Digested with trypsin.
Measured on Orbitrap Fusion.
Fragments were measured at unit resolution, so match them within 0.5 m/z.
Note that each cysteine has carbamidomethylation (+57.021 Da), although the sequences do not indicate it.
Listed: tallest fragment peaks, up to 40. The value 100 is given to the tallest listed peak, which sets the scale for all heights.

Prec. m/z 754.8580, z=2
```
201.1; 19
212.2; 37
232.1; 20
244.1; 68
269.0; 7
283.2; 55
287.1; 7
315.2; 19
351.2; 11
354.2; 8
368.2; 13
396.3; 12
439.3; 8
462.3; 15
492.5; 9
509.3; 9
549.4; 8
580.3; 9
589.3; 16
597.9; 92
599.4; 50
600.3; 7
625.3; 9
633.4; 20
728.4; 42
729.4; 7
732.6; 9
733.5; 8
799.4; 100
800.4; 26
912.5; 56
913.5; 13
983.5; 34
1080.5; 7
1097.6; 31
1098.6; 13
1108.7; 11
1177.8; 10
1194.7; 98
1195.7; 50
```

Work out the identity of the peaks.
232.1  y2
244.1  b3
287.1  a4
315.2  b4
462.3  y4
492.5  y9^2
509.3  b6-17
549.4  y10^2
580.3  b7-17
597.9  y11^2
599.4  y5
600.3  y5 iso1
633.4  y12^2
728.4  y6
729.4  y6 iso1
799.4  y7
800.4  y7 iso1
912.5  y8
913.5  y8 iso1
983.5  y9
1080.5  y10-17
1097.6  y10
1098.6  y10 iso1
1194.7  y11
1195.7  y11 iso1

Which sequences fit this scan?
1. GGEAPNAIAEHTEGR (confidence 0.99)

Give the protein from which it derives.
Peptidase M20 domain-containing protein 2 (MSMEG_1679, A0QT17), residues 221 to 235.

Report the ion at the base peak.
m/z 799.4 is identified as y7, representing the last 7 residues (AEHTEGR), charge 1+.

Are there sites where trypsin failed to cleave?
None.